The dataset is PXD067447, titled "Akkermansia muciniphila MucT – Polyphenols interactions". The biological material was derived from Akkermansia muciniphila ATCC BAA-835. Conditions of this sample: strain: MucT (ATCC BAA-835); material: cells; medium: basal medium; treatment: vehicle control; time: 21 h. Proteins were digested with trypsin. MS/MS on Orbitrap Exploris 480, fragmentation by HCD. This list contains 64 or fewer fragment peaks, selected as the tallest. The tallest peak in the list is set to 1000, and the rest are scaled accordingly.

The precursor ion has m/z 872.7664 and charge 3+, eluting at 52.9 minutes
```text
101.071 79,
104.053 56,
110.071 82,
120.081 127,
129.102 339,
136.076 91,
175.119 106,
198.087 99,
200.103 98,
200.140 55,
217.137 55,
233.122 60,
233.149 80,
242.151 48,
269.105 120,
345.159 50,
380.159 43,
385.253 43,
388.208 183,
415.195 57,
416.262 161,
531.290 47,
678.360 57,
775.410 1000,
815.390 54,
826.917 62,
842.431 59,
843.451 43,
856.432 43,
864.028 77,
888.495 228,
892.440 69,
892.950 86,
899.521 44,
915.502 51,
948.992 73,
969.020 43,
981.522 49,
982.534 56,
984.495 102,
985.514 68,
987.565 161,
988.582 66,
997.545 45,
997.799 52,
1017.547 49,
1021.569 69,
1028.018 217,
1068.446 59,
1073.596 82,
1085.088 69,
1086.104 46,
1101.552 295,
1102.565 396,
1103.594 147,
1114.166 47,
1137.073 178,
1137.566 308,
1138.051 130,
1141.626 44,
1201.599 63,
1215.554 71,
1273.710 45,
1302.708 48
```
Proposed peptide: GSAQAFSAIMGGVDSIDVLPFDAAVR and a sodium ion in place of a proton (+21.982 Da), position not fixed by the fragments (prob. 90%)
From protein: Methylmalonyl-CoA mutase (Amuc_1984, B2UNS9)
Position in protein: 334-359
Protein's organism: Akkermansia muciniphila
Measured neutral mass: 2615.277 Da
Peak identities: immonium Q at 101.071, immonium M at 104.053, immonium F at 120.081, y1 at 175.119, b3-H2O at 198.087, internal-AQ at 200.103, internal-AAV at 242.151, internal-MGGV at 345.159, y7 2+ at 388.208, b5 at 415.195, y4 at 416.262, y5 at 531.290, y6 at 678.360, y7 at 775.410, y16 2+ at 826.917, y8 at 888.495, y17 2+ at 892.440, y17 2+ 13C at 892.950, y18 2+ at 948.992, y19 2+ at 984.495, y9 at 987.565, y20 2+ at 1028.018, y21 2+ at 1101.552, y22 2+ at 1137.073, y22 2+ 13C at 1137.566, y12 at 1302.708